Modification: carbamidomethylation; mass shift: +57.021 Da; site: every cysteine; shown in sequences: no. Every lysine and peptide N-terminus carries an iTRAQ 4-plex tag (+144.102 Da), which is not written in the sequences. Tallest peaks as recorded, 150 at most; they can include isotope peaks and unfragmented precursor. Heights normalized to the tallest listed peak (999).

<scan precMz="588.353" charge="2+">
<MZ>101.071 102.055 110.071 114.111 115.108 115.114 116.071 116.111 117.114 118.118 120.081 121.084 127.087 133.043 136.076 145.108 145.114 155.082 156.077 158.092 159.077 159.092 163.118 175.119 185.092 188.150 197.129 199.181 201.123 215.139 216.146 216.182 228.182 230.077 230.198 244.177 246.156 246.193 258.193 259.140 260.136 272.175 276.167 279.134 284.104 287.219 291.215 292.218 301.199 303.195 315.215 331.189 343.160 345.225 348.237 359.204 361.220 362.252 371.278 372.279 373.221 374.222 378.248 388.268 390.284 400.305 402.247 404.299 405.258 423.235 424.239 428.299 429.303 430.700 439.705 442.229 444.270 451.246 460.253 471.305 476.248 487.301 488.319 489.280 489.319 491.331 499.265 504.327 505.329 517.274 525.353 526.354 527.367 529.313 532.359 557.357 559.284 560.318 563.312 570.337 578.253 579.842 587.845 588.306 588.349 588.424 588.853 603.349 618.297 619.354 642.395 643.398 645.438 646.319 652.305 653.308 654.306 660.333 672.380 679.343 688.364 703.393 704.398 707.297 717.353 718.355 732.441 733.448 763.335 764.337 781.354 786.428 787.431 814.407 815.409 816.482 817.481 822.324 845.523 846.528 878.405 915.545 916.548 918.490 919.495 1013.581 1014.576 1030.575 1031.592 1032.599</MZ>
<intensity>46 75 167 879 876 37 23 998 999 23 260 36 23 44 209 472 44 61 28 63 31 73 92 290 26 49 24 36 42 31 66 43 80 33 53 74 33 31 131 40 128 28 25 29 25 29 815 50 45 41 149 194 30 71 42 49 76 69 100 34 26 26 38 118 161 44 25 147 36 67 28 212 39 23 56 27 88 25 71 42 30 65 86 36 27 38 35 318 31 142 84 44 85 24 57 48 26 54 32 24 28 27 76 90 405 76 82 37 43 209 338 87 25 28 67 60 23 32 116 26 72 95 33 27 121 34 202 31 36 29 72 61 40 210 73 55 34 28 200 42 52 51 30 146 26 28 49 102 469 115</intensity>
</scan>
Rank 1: WLLDNVK [near certain]
Molecular formula: C50[13C]6H90N12[15N]2O13
Calculated monoisotopic mass: 1174.6954 Da
Intensity explained: 46%
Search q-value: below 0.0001
Protein's organism: Mus musculus
Order taken from the database: none
What each peak is:
- 291.22: y1+
- 390.28: y2+
- 504.33: y3+
- 619.35: y4+
- 732.44: y5+
- 845.52: y6+
- 331.19: b1+
- 444.27: b2+
- 557.36: b3+
- 672.38: b4+
- 786.43: b5+
- 487.30: y3-NH3+
- 303.20: a1+
- 579.84: p-NH3++
- 343.16: internal LDN
- 442.23: internal LDNV
- 159.09: imm. W
- 145.11: cleaved tag
- 114.11: reporter
- 115.11: reporter
- 115.11: reporter
- 116.11: reporter
- 117.11: reporter
- 118.12: reporter isotope
- 292.22: y1+ isotope
- 505.33: y3+ isotope
- 733.45: y5+ isotope
- 787.43: b5+ isotope
- 846.53: y6+ isotope

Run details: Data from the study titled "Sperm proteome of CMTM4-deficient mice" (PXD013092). In terms of species, the sample is from Mus musculus. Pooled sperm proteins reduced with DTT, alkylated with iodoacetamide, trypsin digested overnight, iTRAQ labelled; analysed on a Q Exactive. Sample conditions: material: sperm; itraq mix: Cmtm4 knockout and wild type. Cleavage enzyme: trypsin. Measured on Q Exactive.